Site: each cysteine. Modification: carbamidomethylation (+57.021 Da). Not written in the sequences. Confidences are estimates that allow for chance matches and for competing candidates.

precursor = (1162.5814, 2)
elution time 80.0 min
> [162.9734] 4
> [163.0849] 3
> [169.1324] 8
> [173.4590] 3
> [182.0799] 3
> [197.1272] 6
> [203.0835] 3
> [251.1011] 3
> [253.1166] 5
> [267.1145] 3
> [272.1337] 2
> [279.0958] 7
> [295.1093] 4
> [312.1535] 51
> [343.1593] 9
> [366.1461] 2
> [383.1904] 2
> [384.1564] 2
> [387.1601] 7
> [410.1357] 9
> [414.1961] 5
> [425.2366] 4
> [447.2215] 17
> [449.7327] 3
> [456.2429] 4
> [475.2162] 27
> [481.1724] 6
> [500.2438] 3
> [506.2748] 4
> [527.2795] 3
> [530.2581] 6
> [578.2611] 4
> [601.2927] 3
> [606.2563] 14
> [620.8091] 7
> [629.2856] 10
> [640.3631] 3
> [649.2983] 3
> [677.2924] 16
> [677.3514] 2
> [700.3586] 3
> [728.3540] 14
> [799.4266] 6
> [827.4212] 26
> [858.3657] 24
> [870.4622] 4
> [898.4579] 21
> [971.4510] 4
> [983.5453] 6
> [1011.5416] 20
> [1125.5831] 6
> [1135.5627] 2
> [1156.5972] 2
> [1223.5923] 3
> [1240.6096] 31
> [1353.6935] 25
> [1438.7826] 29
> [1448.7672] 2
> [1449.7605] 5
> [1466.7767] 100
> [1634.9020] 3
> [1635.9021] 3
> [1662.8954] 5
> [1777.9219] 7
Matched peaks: 169.1324 internal PV-CO, 182.0799 y1, 197.1272 internal PV, 203.0835 internal MA, 251.1011 internal DY-CO, 253.1166 y2, 267.1145 internal YM-CO, 272.1337 b2, 279.0958 internal DY, 295.1093 internal YM, 312.1535 internal PVD, 343.1593 internal IND, 366.1461 y3-H2O, 384.1564 y3, 387.1601 b3, 410.1357 internal DYM, 414.1961 internal AIND, 425.2366 internal LPVD, 456.2429 internal INDL, 475.2162 internal PVDY, 481.1724 internal DYMA, 500.2438 b4, 601.2927 a5, 606.2563 internal PVDYM, 620.8091 b11 2+, 629.2856 b5, 677.2924 internal PVDYMA, 677.3514 b12 2+, 700.3586 a6, 728.3540 b6, 799.4266 a7, 827.4212 b7, 858.3657 y7, 870.4622 a8, 898.4579 b8, 971.4510 y8, 983.5453 a9, 1011.5416 b9, 1125.5831 b10, 1223.5923 b11-NH3, 1240.6096 b11, 1353.6935 b12, 1438.7826 a13, 1448.7672 b13-H2O, 1449.7605 b13-NH3, 1466.7767 b13, 1634.9020 a15, 1635.9021 a15 isotope, 1662.8954 b15, 1777.9219 b16
ID: RDDIEVVAINDLLPVDYMAY
Conf.: 0.99
PTMs: none; Calculated mass: 2323.1406 Da; Share of listed intensity explained: 91%; Observed mass: 2323.148 Da

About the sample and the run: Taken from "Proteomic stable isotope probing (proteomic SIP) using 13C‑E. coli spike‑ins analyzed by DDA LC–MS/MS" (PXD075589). The digest was prepared with trypsin. Run on Orbitrap Fusion, fragmented with HCD.